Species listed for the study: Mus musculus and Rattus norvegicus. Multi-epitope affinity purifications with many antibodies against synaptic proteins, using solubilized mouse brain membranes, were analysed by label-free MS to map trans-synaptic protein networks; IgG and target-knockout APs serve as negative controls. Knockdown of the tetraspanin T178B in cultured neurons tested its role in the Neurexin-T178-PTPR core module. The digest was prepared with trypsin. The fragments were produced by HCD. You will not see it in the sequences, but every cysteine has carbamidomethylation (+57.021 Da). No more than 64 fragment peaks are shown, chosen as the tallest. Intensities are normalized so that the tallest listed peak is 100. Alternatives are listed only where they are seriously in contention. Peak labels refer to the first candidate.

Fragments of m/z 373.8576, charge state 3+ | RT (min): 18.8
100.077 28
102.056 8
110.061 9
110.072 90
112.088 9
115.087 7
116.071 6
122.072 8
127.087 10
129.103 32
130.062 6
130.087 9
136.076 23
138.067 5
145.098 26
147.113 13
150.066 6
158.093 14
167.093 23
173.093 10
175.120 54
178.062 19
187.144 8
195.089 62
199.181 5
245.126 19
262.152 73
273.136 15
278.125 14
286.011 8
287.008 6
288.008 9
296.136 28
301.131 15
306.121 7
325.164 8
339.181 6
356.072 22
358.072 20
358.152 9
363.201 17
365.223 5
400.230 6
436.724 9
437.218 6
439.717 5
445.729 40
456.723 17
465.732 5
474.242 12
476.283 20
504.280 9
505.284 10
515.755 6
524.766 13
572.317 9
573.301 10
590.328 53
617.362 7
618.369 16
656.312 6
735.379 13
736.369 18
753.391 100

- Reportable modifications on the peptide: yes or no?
  No modifications to list.

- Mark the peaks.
    175.120 y1
  262.152 y2
  476.283 y4
  590.328 y5
  753.391 y6
  445.729 y7++
  474.242 y8++
  524.766 y9++
  173.093 b2
  158.093 y1-NH3
  245.126 y2-NH3
  572.317 y5-H2O
  573.301 y5-NH3
  735.379 y6-H2O
  736.369 y6-NH3
  436.724 y7-H2O++
  437.218 y7-NH3++
  465.732 y8-NH3++
  515.755 y9-H2O++
  145.098 a2
  167.093 int. GH-CO
  195.089 int. GH
  273.136 int. HY-CO
  278.125 int. TGH-H2O
  296.136 int. TGH
  301.131 int. HY
  358.152 int. GHY
  110.072 H immonium
  112.088 R-NH3 immonium
  136.076 Y immonium

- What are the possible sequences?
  {"ATGHYNTISR": 0.99}

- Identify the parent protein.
  Regulating synaptic membrane exocytosis protein 2 (Rims2, Q9EQZ7, Mus musculus), residues 1058 to 1067 (shared; other genes: 1).

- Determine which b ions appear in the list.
  b2.

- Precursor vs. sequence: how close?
  Using the theoretical m/z of 373.8562, one obtains an error of +3.7 ppm.